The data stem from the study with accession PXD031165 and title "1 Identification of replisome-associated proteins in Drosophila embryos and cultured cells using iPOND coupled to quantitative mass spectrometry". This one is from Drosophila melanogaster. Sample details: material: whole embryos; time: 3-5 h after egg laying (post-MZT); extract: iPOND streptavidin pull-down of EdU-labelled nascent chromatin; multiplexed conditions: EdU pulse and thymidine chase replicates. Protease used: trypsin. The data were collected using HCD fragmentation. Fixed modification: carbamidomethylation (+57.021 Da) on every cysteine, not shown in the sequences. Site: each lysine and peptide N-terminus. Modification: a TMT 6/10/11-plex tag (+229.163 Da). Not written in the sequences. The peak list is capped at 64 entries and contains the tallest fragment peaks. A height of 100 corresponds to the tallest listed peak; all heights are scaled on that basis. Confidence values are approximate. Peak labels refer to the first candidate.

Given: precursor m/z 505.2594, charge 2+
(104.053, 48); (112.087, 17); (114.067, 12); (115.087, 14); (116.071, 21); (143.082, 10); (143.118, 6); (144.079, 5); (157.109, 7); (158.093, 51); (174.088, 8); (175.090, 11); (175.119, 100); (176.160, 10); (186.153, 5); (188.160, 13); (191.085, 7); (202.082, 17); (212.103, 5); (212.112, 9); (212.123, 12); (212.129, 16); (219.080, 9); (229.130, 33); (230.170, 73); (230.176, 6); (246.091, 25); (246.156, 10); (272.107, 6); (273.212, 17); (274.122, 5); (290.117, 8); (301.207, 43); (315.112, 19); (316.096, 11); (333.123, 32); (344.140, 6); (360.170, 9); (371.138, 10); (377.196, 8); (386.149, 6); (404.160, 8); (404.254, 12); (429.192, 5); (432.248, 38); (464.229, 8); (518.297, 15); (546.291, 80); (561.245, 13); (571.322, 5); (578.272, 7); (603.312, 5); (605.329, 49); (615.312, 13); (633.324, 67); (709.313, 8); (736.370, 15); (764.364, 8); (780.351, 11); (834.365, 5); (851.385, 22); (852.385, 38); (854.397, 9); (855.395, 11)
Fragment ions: 175.12 y(1) +R, 246.16 y(2) +A, 377.20 y(3) +M, 464.23 y(4) +S, 578.27 y(5) +N, 709.31 y(6) +M, 301.21 b(1) +A, 432.25 b(2) +M, 546.29 b(3) +N, 633.32 b(4) +S, 764.36 b(5) +M, 157.11 y(1)-H2O, 158.09 y(1)-NH3, 229.13 y(2)-NH3, 360.17 y(3)-NH3, 561.25 y(5)-NH3, 615.31 b(4)-H2O, 273.21 a(1), 404.25 a(2), 518.30 a(3), 605.33 a(4), 736.37 a(5), 174.09 int. NS-CO, 191.09 int. SM-CO, 202.08 int. NS, 219.08 int. SM, 246.09 int. MN, 272.11 int. SMA-H2O, 290.12 int. SMA, 315.11 int. MNS-H2O, 333.12 int. MNS, 404.16 int. NSMA, 104.05 imm(M), 112.09 imm(R-NH3), 230.17 cleaved tag
Match: AMNSMAR
Confidence: 99%
PTMs: only the fixed ones
Theoretical neutral mass: 1008.5048 Da
Precursor error: -0.5 ppm
Explained intensity: 75%
Protein: Inactive selenide, water dikinase-like protein (Sps1, O18373)
Taxon: Drosophila melanogaster
Precursor neutral mass: 1008.504 Da